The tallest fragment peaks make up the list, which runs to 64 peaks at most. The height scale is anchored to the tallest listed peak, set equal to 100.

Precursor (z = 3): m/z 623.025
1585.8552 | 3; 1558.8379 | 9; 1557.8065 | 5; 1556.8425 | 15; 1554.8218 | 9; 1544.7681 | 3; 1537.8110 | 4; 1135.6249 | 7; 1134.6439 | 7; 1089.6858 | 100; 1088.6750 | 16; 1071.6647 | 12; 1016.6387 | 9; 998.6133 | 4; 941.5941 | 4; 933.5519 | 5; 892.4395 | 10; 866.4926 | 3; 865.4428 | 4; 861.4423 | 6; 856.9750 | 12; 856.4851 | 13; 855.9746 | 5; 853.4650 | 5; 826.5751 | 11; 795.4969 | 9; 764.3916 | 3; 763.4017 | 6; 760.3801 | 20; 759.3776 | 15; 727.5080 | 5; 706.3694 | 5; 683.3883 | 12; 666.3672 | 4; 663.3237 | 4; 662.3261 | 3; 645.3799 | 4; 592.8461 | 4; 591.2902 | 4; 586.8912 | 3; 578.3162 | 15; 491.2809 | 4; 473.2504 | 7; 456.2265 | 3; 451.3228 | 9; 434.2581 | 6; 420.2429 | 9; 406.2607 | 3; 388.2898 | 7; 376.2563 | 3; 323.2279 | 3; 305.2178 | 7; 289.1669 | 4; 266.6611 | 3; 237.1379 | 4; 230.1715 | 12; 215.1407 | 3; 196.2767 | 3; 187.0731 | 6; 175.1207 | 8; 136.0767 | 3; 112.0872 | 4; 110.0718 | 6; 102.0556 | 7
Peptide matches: {"[+304.2071]-ASDSSK[+304.2071]PLPSGGR": "90%"}
Modified residues: a TMTpro tag on the N-terminus and a TMTpro tag on K6 | Share of listed intensity explained: 14% | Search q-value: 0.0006 | Protein: Microtubule-associated serine/threonine-protein kinase 4 (Mast4, Q811L6) | Protein positions: 2003-2015 | Protein's organism: Mus musculus | Measured neutral mass: 1866.053 Da | Residues the ladder does not order: S2-D3, S4-K6, P7-L8, P9-S10
Peak assignments:
* 175.1207 = y1
* 289.1669 = y3
* 473.2504 = y5
* 683.3883 = y7
* 645.3799 = y10++
* 376.2563 = b1
* 578.3162 = b3
* 592.8461 = b6++
* 456.2265 = y5-NH3
* 666.3672 = y7-NH3
* 112.0872 = Imm-R-NH3
* 305.2178 = cleaved tag

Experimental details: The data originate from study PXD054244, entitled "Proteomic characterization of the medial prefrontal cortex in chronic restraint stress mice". The sample originates from Mus musculus. Conditions of this sample: material: medial prefrontal cortex. Peptides were produced with trypsin as the protease. Mass spectrometer: Orbitrap Fusion Lumos.